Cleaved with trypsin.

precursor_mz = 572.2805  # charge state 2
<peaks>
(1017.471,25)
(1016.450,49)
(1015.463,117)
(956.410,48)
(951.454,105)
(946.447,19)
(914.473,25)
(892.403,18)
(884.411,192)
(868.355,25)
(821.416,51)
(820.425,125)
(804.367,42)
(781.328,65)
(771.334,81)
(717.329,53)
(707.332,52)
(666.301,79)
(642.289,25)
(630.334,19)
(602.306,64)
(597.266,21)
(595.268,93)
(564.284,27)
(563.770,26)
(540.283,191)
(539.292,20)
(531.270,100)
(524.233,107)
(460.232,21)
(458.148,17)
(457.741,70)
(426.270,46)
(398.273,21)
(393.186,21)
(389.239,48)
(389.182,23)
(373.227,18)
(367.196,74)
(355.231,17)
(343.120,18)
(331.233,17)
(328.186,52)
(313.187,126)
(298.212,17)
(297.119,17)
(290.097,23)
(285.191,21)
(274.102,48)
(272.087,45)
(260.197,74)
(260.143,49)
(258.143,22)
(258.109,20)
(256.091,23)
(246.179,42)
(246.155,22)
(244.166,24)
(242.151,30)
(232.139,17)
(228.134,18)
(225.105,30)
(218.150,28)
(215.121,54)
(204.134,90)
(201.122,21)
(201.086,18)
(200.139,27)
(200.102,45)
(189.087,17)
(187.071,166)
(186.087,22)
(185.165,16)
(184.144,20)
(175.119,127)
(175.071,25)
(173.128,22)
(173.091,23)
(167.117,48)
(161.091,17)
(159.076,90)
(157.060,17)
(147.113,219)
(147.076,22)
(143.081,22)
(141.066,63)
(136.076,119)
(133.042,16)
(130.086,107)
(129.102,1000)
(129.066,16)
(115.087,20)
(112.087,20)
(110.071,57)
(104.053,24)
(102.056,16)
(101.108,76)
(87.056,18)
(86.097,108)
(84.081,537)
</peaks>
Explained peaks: 147.113: y1 +K, 204.134: y2 +G, 367.196: y3 +Y, 642.289: y5 +QM[Oxidation], 771.334: y6 +E, 884.411: y7 +I, 1015.463: y8 +M, 260.143: b2 +KM, 373.227: b3 +I, 630.334: b5 +EQ, 389.182: b6 2+ +M[Oxidation], 129.102: y1-H2O, 130.086: y1-NH3, 707.332: y6-CH4SO, 820.425: y7-CH4SO, 951.454: y8-CH4SO, 101.108: a1, 540.283: prec-CH4SO 2+, 563.770: prec-NH3 2+, 84.081: immonium K-NH3, 86.097: immonium L/I, 102.056: immonium E, 104.053: immonium M, 136.076: immonium Y
Ranked matches: {"KMIEQM[Oxidation]YGK": "99%"}
PTMs: oxidation on M6
Molecular formula: C49H82N12O15S2
Cleavages seen: 8 of 8
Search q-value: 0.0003